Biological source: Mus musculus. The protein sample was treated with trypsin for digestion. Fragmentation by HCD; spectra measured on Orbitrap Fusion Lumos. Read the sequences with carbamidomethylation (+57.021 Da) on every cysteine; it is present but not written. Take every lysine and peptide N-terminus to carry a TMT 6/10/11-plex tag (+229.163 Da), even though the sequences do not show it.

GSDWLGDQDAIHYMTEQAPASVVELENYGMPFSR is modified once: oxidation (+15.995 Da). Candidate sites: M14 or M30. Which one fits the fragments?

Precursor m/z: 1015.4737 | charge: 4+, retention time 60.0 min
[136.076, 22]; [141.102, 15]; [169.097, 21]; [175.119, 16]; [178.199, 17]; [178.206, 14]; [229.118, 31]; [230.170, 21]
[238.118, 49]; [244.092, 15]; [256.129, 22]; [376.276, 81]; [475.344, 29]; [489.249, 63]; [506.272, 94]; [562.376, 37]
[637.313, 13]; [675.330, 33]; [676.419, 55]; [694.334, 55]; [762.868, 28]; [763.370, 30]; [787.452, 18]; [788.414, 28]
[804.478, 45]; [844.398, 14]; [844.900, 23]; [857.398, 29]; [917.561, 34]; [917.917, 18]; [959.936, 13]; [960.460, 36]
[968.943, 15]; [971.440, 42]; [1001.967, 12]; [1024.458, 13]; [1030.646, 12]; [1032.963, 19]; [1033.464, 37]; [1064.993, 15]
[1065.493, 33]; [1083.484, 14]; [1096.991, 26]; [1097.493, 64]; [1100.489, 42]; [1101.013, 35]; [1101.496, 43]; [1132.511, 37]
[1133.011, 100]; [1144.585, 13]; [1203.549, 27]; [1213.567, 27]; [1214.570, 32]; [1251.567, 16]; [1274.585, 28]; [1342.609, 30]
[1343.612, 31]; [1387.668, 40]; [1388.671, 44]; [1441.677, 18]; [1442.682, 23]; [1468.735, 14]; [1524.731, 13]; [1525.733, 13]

The modification is located at M14, i.e. GSDWLGDQDAIHYM[+15.9949]TEQAPASVVELENYGMPFSR. The modification must be on M14, not on M30, to fit y(6) at 694.334, y(8) at 971.440 and y(9) at 1100.489.

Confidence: very strong
Labelled peaks: 506.272 y(4); 1097.493 b(17)++ 13C; 489.249 b(3); 694.334 y(6); 238.118 internal PAS-H2O; 1388.671 b(11) 13C; 1101.496 y(9) 13C; 1100.489 y(9); 971.440 y(8); 1387.668 b(11); 1132.511 b(18)++; 1033.464 b(16)++ 13C; 960.460 b(7); 675.330 b(4); 1214.570 y(10) 13C; 1343.612 y(11) 13C; 229.118 internal VE; 1342.609 y(11); 763.370 b(12)++ 13C; 857.398 y(7); 1274.585 b(10); 788.414 b(5); 762.868 b(12)++; 1213.567 y(10); 1203.549 b(9); 1096.991 b(17)++; 1442.682 y(12) 13C; 844.900 b(13)++ 13C; 136.076 immonium Y; 256.129 internal PAS; 169.097 internal AP; 230.170 tag ion; 1032.963 b(16)++; 1441.677 y(12); 917.917 b(14)++; 175.119 y(1); 1251.567 b(21)-NH3++; 244.092 internal DQ; 141.102 internal AP-CO; 844.398 b(13)++; 1525.733 b(12) 13C; 959.936 b(15)-NH3++; 1524.731 b(12); 1024.458 b(16)-NH3++; 637.313 y(5)